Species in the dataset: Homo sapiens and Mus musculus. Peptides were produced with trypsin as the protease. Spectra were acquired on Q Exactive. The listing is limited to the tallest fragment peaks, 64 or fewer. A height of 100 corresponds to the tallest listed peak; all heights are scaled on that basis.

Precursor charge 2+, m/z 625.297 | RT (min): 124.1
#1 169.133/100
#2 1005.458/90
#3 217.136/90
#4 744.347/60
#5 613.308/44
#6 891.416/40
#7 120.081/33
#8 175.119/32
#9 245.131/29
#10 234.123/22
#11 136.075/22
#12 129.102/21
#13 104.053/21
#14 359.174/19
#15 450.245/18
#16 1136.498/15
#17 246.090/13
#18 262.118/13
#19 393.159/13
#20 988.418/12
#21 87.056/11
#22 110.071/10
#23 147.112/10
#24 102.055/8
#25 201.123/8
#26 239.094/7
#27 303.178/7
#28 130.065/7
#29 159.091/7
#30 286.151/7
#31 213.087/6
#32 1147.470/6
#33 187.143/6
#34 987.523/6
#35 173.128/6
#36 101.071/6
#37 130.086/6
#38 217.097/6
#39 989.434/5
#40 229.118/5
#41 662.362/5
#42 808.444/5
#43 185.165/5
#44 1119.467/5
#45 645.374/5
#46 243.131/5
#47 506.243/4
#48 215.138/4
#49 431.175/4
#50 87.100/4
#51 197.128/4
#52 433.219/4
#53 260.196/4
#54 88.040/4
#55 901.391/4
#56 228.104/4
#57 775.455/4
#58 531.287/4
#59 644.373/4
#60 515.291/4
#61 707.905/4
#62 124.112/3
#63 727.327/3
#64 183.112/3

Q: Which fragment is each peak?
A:
- y1 +R, 175.119
- y2 +Q, 303.178
- y3 +F, 450.245
- y4 +Y, 613.308
- y5 +M, 744.347
- y6 +F, 891.416
- y7 +N, 1005.458
- y8 +M, 1136.498
- b2 +LM, 245.131
- b3 +N, 359.174
- b4 +F, 506.243
- y2-NH3, 286.151
- y3-NH3, 433.219
- y5-NH3, 727.327
- y8-NH3, 1119.467
- a2, 217.136
- internal NF-CO, 234.123
- internal MN, 246.090
- internal NF, 262.118
- internal MNF, 393.159
- imm N, 87.056
- imm Q, 101.071
- imm M, 104.053
- imm F, 120.081
- imm Y, 136.075

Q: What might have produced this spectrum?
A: LMNFMYFQR (0.99)

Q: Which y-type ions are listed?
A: y1, y2, y3, y4, y5, y6, y7 and y8.

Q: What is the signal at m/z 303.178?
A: m/z 303.178, ion y2, the last 2 residues (QR), charge 1+.

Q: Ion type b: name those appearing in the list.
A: b2, b3 and b4.